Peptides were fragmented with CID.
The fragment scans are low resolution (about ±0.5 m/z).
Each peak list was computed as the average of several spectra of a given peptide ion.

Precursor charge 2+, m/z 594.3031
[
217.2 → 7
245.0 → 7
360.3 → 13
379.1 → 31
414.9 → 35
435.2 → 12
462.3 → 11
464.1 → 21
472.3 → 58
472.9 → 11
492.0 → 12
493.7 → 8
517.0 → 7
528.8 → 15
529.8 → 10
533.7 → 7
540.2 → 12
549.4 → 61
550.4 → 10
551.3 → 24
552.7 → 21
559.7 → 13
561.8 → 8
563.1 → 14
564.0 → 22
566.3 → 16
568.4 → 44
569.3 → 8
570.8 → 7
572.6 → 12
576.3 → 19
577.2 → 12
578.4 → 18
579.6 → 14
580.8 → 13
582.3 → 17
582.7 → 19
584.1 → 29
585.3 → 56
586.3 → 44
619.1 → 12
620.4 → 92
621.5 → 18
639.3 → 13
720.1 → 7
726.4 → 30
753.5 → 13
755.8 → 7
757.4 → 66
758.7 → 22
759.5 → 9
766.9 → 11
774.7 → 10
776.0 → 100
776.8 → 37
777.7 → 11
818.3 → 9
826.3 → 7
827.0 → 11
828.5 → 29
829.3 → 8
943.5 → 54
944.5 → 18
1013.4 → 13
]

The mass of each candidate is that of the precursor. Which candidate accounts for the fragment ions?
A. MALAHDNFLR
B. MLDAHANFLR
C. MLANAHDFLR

Option B. In terms of matched b and y ions, the counts are 7 for A, 16 for B and 9 for C.

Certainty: secure
Peak assignments: 620.4 -> y5, 757.4 -> y6, 549.4 -> y4, 472.3 -> y8++, 585.3 -> precursor-H2O++, 943.5 -> y8, 568.4 -> b5, 414.9 -> y7++, 379.1 -> y6++, 828.5 -> y7, 944.5 -> y8 13C, 621.5 -> y5 13C, 528.8 -> y9++, 360.3 -> b3, 639.3 -> b6, 753.5 -> b7, 1013.4 -> b9, 435.2 -> y3, 550.4 -> y4 13C, 569.3 -> b5 13C, 217.2 -> a2